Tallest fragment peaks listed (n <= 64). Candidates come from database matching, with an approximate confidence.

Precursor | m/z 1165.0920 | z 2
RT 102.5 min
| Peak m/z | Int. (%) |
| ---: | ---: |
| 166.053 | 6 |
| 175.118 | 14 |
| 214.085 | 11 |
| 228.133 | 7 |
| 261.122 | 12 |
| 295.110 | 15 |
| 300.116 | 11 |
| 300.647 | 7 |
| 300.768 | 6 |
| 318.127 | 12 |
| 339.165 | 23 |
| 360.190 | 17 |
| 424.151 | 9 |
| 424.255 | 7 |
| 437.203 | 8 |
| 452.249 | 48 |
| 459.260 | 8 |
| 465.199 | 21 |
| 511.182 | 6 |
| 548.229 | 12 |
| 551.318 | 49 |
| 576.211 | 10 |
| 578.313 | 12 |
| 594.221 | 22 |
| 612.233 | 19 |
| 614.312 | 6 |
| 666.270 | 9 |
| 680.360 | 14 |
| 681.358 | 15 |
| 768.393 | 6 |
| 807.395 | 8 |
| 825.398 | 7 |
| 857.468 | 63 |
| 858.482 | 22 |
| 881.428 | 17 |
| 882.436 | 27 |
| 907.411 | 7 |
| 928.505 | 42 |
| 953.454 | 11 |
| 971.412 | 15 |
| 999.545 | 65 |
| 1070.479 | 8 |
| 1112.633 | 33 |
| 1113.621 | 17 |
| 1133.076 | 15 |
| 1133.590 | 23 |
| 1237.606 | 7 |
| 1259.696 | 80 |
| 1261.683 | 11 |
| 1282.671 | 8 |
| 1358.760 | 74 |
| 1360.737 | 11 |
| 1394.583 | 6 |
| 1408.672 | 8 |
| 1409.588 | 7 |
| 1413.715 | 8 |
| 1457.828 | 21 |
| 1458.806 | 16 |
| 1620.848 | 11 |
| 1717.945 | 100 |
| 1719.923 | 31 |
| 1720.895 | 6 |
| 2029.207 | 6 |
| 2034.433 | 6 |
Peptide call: TSEFM[+15.9949]PYVVFIAAPELETLR
Est. probability: 0.99
Other possibilities: -
Monoisotopic mass: 2328.1712 Da | Error: -0.7 ppm | Matched intensity: 57% | Backbone bonds with an ion: 11 of 19 | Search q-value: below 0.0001 | From protein: Protein PALS2 (PALS2, Q9NZW5) | Residues: 446-465 | Observed mass: 2328.169 Da | Order not fixed by the main ion series: T1-E3, P6-Y7, P14-L19
Peak assignments:
175.118: y1
261.122: int PY
295.110: int FM[+15.9949]
300.116: b3-H2O
318.127: b3
360.190: int PYV
424.151: int EFM[+15.9949]
437.203: a4
459.260: int PYVV
465.199: b4
511.182: int SEFM[+15.9949]
548.229: b5-CH4SO
594.221: b5-H2O
612.233: b5
857.468: y7
907.411: b8-CH4SO
928.505: y8
971.412: b8
999.545: y9
1070.479: b9
1112.633: y10
1259.696: y11
1358.760: y12
1457.828: y13
1717.945: y15

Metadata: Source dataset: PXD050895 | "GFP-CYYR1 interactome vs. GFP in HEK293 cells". Species: Homo sapiens. The study asks which proteins interact with the previously uncharacterised protein CYYR1. HEK293 cells were transfected with GFP-CYYR1 or GFP alone, and lysates were purified on GFP-Trap resin and compared by label-free quantitative proteomics, with five biological replicates per condition. Conditions of this sample: strain: HEK293; material: cell lysate; extract: GFP-Trap affinity pull-down. Protease: trypsin. Fragment spectra were generated by HCD and measured on Q Exactive HF-X.